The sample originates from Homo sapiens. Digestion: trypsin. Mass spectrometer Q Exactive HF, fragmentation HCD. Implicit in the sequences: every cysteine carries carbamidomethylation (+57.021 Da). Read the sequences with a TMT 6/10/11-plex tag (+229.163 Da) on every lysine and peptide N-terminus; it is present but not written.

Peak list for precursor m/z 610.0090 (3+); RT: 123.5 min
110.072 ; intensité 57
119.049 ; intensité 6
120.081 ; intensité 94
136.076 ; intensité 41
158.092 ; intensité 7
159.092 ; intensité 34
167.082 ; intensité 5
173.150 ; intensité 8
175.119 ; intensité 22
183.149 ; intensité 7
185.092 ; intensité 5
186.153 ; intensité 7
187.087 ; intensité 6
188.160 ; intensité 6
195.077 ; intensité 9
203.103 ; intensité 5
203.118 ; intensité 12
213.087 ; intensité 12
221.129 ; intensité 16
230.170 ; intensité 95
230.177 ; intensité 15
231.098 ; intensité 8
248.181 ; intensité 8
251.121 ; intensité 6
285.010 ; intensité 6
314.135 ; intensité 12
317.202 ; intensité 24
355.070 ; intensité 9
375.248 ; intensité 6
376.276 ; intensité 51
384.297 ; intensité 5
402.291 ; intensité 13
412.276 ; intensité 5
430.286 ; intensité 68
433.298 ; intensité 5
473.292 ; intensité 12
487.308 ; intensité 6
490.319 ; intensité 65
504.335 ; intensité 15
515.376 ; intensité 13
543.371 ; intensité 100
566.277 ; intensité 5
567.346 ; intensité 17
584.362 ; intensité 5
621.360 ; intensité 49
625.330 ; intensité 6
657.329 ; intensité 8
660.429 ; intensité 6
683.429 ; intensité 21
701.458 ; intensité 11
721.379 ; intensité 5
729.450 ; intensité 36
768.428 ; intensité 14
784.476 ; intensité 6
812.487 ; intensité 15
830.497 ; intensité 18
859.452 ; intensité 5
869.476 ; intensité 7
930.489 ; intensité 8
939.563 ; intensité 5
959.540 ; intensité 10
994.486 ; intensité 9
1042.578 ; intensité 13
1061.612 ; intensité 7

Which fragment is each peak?
* 376.276 = y1
* 490.319 = y2
* 621.360 = y3
* 768.428 = y4
* 869.476 = y5
* 317.202 = b1
* 430.286 = b2
* 543.371 = b3
* 729.450 = b4
* 830.497 = b5
* 959.540 = b6
* 473.292 = y2-NH3
* 412.276 = b2-H2O
* 812.487 = b5-H2O
* 1042.578 = b7-H2O
* 402.291 = a2
* 515.376 = a3
* 701.458 = a4
* 203.103 = TE-CO internal
* 213.087 = TE-H2O internal
* 231.098 = TE internal
* 120.081 = Imm-F
* 159.092 = Imm-W
* 230.170 = intact tag

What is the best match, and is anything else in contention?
{"SLLWTETFMNK": "99%"}

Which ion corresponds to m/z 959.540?
At m/z 959.540 the ion is b6, which denotes the first 6 residues (SLLWTE), charge 1+.

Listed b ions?
b1, b2, b3, b4, b5 and b6.

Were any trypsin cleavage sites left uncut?
Zero.